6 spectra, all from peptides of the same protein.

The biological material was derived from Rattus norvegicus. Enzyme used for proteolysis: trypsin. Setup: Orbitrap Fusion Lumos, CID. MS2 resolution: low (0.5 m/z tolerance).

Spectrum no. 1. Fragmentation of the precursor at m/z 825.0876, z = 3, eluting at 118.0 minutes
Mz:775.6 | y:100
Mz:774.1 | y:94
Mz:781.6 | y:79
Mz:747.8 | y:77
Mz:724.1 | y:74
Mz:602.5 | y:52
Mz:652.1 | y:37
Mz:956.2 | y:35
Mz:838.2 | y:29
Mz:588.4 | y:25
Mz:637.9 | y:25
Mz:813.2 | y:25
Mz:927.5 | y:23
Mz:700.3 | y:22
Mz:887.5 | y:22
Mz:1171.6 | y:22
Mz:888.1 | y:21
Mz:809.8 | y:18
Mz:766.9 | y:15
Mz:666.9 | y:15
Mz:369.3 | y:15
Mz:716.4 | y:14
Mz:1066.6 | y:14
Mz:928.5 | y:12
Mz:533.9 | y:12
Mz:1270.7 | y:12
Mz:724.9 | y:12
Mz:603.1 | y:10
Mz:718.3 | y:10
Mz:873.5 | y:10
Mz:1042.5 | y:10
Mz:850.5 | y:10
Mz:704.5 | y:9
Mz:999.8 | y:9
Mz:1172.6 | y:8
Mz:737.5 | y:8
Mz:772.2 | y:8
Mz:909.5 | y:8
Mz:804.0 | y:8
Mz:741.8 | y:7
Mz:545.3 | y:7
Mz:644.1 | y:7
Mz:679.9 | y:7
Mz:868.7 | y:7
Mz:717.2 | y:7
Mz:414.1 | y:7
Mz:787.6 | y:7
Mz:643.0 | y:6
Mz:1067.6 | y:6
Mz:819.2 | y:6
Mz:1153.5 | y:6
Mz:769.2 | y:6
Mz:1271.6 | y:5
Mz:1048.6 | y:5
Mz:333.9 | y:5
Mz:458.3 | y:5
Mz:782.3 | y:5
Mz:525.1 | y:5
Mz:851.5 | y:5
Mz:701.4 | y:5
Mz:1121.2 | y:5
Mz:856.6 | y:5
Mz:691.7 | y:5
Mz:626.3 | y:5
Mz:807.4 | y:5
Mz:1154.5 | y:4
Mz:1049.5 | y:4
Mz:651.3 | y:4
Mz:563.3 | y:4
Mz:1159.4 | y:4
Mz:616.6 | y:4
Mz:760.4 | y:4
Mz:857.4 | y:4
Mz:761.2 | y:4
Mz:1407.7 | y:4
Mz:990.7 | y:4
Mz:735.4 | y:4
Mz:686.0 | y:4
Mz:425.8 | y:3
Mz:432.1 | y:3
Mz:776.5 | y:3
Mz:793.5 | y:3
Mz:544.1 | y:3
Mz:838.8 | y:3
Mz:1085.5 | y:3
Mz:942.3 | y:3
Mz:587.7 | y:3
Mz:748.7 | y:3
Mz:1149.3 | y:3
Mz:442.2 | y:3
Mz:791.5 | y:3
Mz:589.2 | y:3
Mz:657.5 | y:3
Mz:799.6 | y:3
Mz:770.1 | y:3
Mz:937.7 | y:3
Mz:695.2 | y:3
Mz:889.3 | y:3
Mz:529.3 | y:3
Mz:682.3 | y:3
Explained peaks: y(6) (563.3), y(7) (700.3), y(10) (927.5), y(11) (1042.5), y(12) (1171.6), y(13) (1270.7), y(14) (1407.7), y(14)^2+ (704.5), b(3) (529.3), b(5) (737.5), b(5)^2+ (369.3), b(6) (850.5), b(7) (937.7), b(8) (1066.6), b(8)^2+ (533.9), b(9)^2+ (602.5), b(10)^2+ (652.1), b(11)^2+ (716.4), b(12)^2+ (774.1), b(13)^2+ (809.8), b(14)^2+ (838.2), b(15)^2+ (887.5), b(16)^2+ (956.2), b(16)^3+ (637.9), b(17)^2+ (999.8), b(17)^3+ (666.9), b(19)^2+ (1085.5), b(19)^3+ (724.1), b(20)^2+ (1121.2), b(20)^3+ (747.8), b(21)^3+ (781.6), y(6)-H2O (545.3), y(7)-H2O (682.3), y(10)-H2O (909.5), y(12)-H2O (1153.5), b(8)-H2O (1048.6), y(7) iso1 (701.4), b(6) iso1 (851.5), y(10) iso1 (928.5), b(8)-H2O iso1 (1049.5), b(8) iso1 (1067.6), y(12)-H2O iso1 (1154.5), y(12) iso1 (1172.6), y(13) iso1 (1271.6)
Peptide candidates: {"[+229.1629]-VISHAISEHVEDAGVHSGDATL": "secure"}

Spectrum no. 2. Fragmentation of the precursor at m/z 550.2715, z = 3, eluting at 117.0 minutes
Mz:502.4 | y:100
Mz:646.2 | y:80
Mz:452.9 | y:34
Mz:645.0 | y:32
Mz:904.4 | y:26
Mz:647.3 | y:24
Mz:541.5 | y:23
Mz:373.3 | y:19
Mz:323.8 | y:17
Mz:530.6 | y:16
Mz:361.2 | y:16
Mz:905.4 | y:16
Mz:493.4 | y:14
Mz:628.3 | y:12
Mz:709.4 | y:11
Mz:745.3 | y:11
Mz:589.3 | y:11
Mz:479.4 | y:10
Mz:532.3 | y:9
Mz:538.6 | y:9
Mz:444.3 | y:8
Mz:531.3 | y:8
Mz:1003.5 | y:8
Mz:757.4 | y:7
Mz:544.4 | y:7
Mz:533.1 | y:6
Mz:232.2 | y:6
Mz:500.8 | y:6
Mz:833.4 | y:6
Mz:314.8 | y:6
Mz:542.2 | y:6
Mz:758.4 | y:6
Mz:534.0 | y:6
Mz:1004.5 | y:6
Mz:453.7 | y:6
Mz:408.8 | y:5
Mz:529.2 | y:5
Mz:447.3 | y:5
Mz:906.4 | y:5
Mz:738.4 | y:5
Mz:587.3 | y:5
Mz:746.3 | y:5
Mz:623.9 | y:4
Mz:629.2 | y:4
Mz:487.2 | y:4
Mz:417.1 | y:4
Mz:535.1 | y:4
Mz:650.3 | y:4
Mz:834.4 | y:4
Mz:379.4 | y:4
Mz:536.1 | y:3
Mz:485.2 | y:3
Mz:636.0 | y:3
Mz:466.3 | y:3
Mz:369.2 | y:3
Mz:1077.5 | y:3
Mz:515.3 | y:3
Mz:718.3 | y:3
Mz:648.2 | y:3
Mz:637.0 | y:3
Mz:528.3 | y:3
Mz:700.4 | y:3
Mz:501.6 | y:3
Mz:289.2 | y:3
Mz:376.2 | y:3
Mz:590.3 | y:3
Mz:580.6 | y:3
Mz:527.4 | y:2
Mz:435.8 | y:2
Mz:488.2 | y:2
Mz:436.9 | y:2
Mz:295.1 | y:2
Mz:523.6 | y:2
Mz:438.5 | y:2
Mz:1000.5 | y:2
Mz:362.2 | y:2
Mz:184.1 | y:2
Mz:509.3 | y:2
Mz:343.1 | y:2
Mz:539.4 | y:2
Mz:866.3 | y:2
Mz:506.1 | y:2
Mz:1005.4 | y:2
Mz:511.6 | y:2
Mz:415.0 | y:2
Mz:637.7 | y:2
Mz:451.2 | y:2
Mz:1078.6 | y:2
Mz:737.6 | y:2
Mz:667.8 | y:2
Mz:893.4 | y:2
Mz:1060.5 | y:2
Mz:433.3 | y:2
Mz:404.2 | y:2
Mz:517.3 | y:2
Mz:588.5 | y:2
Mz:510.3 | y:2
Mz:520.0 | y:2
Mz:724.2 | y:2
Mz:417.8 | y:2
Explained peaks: y(2) (232.2), y(3) (361.2), y(4) (589.3), y(5) (646.2), y(5)^2+ (323.8), y(6) (745.3), y(6)^2+ (373.3), y(7)^2+ (408.8), y(8)^2+ (466.3), b(3) (587.3), b(4) (718.3), b(5) (833.4), b(6) (904.4), b(6)^2+ (452.9), b(7) (1003.5), b(7)^2+ (502.4), b(8) (1060.5), b(8)^2+ (530.6), b(9)^2+ (645.0), b(10)^2+ (709.4), y(3)-H2O (343.1), y(5)-H2O (628.3), b(7)-H2O^2+ (493.4), y(3) iso1 (362.2), y(4) iso1 (590.3), y(5)-H2O iso1 (629.2), y(5) iso1 (647.3), y(6) iso1 (746.3), b(5) iso1 (834.4), b(6) iso1 (905.4), b(7) iso1 (1004.5)
Peptide candidates: {"[+229.1629]-EVEMDAVGK[+100.0160]EGR": "probable"}

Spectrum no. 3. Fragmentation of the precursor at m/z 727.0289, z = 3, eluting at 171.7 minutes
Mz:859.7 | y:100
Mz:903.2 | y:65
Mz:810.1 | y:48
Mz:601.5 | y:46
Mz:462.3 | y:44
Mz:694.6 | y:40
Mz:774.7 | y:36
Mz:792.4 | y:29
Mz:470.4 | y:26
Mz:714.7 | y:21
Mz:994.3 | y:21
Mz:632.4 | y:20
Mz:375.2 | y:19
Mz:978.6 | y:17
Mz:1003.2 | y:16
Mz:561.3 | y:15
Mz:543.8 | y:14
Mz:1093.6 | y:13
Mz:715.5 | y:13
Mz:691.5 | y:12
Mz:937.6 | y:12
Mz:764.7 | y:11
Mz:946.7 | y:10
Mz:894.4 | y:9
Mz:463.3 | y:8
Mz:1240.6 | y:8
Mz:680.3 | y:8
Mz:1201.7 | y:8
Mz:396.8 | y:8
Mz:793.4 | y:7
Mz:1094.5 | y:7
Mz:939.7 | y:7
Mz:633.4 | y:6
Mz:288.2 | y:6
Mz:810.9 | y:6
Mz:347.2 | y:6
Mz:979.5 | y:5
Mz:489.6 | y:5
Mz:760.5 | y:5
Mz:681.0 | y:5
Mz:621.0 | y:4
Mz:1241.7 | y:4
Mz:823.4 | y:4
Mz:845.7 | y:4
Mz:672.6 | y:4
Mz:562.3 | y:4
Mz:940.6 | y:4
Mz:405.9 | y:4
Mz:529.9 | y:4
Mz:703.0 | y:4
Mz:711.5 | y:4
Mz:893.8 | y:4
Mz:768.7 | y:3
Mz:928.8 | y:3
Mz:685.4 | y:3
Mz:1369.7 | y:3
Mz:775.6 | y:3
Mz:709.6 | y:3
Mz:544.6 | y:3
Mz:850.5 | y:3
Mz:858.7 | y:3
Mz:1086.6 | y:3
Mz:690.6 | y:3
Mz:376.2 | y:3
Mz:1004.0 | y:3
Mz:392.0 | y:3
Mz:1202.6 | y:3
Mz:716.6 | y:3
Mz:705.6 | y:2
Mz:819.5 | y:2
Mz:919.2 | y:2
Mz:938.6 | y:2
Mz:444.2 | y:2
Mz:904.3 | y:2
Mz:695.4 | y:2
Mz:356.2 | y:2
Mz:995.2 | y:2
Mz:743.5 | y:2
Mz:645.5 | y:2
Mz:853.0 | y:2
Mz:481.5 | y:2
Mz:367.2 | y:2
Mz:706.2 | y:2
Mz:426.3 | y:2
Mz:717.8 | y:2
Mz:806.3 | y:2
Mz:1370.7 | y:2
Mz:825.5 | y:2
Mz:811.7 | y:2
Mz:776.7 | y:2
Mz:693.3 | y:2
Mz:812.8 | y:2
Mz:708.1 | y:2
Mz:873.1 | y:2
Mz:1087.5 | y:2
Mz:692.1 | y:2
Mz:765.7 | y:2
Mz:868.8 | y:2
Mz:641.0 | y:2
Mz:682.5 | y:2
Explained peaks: y(2) (288.2), y(3) (375.2), y(4) (462.3), y(5) (561.3), y(6) (632.4), y(7) (792.4), y(8) (978.6), y(9) (1093.6), y(10) (1240.6), y(10)^2+ (621.0), b(1) (367.2), b(5) (711.5), b(5)^2+ (356.2), b(6)^2+ (405.9), b(7)^2+ (470.4), b(8) (1086.6), b(8)^2+ (543.8), b(9) (1201.7), b(9)^2+ (601.5), b(10)^2+ (694.6), b(11)^2+ (774.7), b(12)^2+ (810.1), b(13)^2+ (859.7), b(14)^2+ (903.2), b(15)^2+ (946.7), b(16)^2+ (1003.2), y(4)-H2O (444.2), b(15)-H2O^2+ (937.6), b(16)-H2O^2+ (994.3), y(3) iso1 (376.2), y(4) iso1 (463.3), y(5) iso1 (562.3), y(6) iso1 (633.4), y(7) iso1 (793.4), y(8) iso1 (979.5), b(8) iso1 (1087.5), y(9) iso1 (1094.5), b(9) iso1 (1202.6), y(10) iso1 (1241.7)
Peptide candidates: {"[+229.1629]-HIGSSVEFDWC[+57.0215]AVSSIR": "secure"}

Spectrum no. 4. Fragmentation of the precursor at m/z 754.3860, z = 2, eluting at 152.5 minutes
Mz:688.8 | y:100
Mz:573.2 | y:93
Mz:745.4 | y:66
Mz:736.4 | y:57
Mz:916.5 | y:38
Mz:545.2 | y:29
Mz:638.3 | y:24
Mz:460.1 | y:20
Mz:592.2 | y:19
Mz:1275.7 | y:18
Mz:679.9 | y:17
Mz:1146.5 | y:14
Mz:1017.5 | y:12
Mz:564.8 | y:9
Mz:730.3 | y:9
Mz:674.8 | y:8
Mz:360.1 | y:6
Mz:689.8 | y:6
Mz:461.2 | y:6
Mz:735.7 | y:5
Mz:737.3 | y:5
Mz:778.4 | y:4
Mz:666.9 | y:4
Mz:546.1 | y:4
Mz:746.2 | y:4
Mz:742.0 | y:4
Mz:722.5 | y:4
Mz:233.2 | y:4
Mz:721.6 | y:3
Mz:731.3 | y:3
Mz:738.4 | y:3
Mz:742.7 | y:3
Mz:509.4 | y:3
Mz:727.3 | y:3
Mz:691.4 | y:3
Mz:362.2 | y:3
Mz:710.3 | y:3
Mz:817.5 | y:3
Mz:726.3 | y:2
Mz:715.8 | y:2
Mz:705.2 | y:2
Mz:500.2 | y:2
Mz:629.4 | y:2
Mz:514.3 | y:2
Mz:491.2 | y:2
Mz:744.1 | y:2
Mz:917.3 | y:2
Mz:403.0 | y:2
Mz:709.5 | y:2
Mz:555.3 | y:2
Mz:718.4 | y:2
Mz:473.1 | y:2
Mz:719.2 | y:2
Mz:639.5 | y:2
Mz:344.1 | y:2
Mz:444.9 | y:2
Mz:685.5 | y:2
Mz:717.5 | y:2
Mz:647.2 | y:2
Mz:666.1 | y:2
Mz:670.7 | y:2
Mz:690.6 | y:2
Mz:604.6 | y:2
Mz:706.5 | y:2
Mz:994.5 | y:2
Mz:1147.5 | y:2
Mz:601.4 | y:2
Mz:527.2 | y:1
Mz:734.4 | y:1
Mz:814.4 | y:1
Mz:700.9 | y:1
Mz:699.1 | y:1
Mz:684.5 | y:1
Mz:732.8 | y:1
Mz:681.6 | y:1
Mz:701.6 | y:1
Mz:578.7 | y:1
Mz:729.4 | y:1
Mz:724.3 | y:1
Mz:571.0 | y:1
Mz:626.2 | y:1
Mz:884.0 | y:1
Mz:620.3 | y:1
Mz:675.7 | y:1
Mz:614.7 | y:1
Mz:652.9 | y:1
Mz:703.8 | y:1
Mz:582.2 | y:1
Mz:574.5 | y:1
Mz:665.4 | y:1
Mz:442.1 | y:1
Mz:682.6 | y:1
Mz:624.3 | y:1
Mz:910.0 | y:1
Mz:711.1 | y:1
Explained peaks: y(2) (233.2), y(3) (362.2), y(4) (491.2), y(5) (592.2), y(6) (691.4), y(7) (778.4), b(3) (514.3), b(5) (730.3), b(6) (817.5), b(7) (916.5), b(8) (1017.5), b(9) (1146.5), b(10) (1275.7), a(4) (573.2), parent-H2O^2+ (745.4), b(5) iso1 (731.3), b(7) iso1 (917.3), b(9) iso1 (1147.5)
Peptide candidates: {"[+229.1629]-GLNSESVTEETL": "secure"}

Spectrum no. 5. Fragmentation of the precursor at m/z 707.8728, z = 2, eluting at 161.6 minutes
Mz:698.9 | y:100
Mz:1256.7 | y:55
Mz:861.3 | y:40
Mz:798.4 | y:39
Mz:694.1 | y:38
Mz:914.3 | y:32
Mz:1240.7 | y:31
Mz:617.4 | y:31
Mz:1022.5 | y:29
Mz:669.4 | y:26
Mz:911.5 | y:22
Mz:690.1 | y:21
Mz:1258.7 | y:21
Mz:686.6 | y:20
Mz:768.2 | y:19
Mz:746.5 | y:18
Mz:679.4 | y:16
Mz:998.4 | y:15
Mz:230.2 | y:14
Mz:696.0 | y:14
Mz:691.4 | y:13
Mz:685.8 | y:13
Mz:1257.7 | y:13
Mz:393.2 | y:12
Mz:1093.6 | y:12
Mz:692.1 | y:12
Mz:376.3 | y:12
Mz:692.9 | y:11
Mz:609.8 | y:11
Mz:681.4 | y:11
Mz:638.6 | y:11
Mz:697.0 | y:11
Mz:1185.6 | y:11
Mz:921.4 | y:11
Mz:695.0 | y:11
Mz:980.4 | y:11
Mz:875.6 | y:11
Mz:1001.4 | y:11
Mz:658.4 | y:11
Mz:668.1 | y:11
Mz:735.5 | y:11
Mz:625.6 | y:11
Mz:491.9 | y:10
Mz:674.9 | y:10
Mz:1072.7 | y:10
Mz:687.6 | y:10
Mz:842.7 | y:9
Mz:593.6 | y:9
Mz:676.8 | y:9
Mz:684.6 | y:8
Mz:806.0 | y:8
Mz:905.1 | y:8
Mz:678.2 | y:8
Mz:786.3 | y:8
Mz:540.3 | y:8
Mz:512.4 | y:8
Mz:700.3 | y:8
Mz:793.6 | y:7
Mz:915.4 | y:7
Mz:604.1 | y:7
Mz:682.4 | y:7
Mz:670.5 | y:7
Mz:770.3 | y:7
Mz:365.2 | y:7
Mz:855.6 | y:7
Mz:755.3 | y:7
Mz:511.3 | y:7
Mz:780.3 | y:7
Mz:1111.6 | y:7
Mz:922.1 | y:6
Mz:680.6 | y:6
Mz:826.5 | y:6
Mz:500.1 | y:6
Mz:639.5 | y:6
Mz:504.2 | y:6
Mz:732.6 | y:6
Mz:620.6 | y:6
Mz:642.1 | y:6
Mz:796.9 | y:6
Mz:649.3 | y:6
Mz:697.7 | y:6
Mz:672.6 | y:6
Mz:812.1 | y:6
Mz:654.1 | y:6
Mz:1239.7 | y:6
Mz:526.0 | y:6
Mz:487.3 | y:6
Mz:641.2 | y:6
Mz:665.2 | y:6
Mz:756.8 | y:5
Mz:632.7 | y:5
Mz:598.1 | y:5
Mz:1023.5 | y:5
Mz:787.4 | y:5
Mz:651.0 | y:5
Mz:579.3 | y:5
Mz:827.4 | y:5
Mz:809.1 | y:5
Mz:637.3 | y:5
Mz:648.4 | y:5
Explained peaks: y(4) (504.2), y(5) (617.4), y(6) (746.5), y(7) (875.6), y(8) (1022.5), b(1) (393.2), b(2) (540.3), b(3) (669.4), b(4) (798.4), b(5) (911.5), b(6) (998.4), b(7) (1111.6), b(8) (1240.7), y(4)-NH3 (487.3), b(4)-H2O (780.3), b(6)-H2O (980.4), b(7)-H2O (1093.6), a(1) (365.2), a(2) (512.4), a(3) (641.2), parent-H2O^2+ (698.9), b(3) iso1 (670.5), y(8) iso1 (1023.5)
Peptide candidates: {"[+229.1629]-YFEELSLER": "secure"}

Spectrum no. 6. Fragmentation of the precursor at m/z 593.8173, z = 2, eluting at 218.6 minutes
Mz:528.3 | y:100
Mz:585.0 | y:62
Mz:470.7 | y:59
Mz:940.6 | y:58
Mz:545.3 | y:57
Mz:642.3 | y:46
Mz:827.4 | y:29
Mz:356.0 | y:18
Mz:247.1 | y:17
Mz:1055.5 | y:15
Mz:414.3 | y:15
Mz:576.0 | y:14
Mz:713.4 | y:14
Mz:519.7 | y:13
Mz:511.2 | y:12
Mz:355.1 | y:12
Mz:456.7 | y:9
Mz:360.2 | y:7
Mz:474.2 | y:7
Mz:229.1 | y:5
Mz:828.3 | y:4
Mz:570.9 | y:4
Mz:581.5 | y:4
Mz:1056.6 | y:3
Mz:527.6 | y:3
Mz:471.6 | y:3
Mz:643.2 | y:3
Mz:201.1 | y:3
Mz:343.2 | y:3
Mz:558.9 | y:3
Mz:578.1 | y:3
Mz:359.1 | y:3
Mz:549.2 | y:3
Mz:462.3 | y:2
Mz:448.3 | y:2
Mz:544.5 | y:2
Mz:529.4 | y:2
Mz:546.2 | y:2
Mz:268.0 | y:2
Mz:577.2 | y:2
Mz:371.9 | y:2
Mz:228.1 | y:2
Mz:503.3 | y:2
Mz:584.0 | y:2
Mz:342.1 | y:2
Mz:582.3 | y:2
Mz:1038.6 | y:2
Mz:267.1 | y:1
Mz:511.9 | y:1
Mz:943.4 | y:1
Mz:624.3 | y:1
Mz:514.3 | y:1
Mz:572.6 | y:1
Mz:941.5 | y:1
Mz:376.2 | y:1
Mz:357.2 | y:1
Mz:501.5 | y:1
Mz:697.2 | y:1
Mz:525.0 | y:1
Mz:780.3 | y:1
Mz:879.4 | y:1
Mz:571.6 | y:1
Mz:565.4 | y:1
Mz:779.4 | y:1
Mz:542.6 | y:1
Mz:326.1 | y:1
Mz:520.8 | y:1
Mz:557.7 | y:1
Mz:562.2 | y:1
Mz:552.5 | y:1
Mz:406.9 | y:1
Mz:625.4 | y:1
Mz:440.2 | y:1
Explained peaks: y(2) (247.1), y(3) (360.2), y(4) (474.2), b(1) (359.1), b(4) (713.4), b(5) (827.4), b(6) (940.6), b(7) (1055.5), y(2)-H2O (229.1), y(3)-NH3 (343.2), y(5) or b(2) (545.3), y(6) or b(3) (642.3), parent-H2O^2+ (585.0), b(6) iso1 (941.5), b(7) iso1 (1056.6)
Peptide candidates: {"[+229.1629]-EWPANLDL": "secure"}

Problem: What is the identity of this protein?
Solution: Carbamoyl-phosphate synthase [ammonia], mitochondrial (Cps1, P07756).

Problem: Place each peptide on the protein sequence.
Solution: EWPANLDL (832-839), GLNSESVTEETL (893-904), HIGSSVEFDWCAVSSIR (985-1001), YFEELSLER (1031-1039), EVEMDAVGKEGR (1175-1186), VISHAISEHVEDAGVHSGDATL (1187-1208).

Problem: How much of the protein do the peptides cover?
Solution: In residues: 80 of 1500, or 5%.